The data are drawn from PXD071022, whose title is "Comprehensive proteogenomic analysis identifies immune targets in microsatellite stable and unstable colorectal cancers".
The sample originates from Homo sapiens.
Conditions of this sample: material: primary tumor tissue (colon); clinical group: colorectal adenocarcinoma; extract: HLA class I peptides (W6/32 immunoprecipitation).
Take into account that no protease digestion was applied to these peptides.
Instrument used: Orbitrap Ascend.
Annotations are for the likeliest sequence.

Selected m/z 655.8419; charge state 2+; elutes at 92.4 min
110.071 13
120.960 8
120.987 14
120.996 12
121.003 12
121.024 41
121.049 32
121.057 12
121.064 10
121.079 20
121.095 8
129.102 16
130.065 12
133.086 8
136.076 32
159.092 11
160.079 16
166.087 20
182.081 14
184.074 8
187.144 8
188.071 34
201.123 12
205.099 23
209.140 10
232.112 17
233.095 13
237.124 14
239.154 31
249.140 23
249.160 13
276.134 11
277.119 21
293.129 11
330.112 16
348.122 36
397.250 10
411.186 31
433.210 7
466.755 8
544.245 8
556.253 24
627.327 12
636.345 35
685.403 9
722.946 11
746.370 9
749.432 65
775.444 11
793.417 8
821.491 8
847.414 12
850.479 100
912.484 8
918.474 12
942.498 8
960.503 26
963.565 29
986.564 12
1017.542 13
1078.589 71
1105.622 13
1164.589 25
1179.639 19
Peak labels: 166.087 y1 | 205.099 a2 | 233.095 b2 | 276.134 y2-H2O | 277.119 y2-NH3 | 330.112 b3-H2O | 348.122 b3 | 544.245 b5-H2O | 636.345 y5 | 749.432 y6 | 850.479 y7 | 918.474 b8 | 963.565 y8 | 1017.542 b9 | 1078.589 y9 | 1179.639 y10
Rank 1: MTDLTLSRVQF (firm, 99%)
Mods: none
Share of listed intensity explained: 40%
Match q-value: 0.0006
Source protein: CREB-regulated transcription coactivator 3 (CRTC3, Q6UUV7)
Position in protein: 37-47
Measured neutral mass: 1309.669 Da
Order not fixed by the main ion series: S7-R8